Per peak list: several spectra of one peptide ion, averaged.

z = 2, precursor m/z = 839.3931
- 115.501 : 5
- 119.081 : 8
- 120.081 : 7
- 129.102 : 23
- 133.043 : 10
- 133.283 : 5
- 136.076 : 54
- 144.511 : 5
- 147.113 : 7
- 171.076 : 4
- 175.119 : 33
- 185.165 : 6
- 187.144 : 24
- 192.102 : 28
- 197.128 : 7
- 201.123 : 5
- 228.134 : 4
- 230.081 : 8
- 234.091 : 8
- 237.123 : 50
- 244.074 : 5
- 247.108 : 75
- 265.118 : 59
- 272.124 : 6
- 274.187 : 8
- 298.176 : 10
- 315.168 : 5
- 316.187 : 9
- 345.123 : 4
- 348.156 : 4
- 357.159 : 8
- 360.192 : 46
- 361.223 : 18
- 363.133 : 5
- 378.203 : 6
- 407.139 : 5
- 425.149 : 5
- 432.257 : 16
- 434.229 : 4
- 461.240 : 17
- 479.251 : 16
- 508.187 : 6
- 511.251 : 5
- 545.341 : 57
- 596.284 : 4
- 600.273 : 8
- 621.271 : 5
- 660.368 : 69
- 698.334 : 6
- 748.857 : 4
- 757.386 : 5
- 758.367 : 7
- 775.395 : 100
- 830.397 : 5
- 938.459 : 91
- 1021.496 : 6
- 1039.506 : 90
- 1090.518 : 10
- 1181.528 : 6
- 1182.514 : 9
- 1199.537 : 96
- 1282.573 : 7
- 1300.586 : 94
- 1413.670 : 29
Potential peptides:
1. YTLTC[Carbamidomethyl]TYN[Deamidated]DLASVR | 99%
Mods: carbamidomethylation on C5 and deamidation on N8 | Molecular formula: C72H112N18O26S | Theoretical neutral mass: 1676.7716 Da | Protein: Glutamate-1-semialdehyde 2,1-aminomutase (hemL, P23893) | Location: 175-188
Fragment annotation: 133.043 [immonium C(cam)] | 136.076 [immonium Y] | 175.119 [y1] | 237.123 [a2] | 247.108 [b2-H2O] | 265.118 [b2] | 274.187 [y2] | 298.176 [int(TLT-H2O)] | 316.187 [int(TLT)] | 345.123 [int(TC[Carbamidomethyl]T-H2O)] | 360.192 [b3-H2O] | 361.223 [y3] | 363.133 [int(TC[Carbamidomethyl]T)] | 378.203 [b3] | 407.139 [int(C[Carbamidomethyl]TY-H2O)] | 425.149 [int(C[Carbamidomethyl]TY)] | 432.257 [y4] | 461.240 [b4-H2O] | 479.251 [b4] | 511.251 [y9-H2O^2] | 545.341 [y5] | 600.273 [y10^2] | 621.271 [b5-H2O] | 660.368 [y6] | 698.334 [y12-H2O^2] | 748.857 [y13-H2O^2] | 757.386 [y7-H2O] | 758.367 [y7-NH3] | 775.395 [y7] | 938.459 [y8] | 1021.496 [y9-H2O] | 1039.506 [y9] | 1181.528 [y10-H2O] | 1182.514 [y10-NH3] | 1199.537 [y10] | 1282.573 [y11-H2O] | 1300.586 [y11] | 1413.670 [y12]

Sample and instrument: The sample was taken from Escherichia coli. The method of fragmentation was HCD.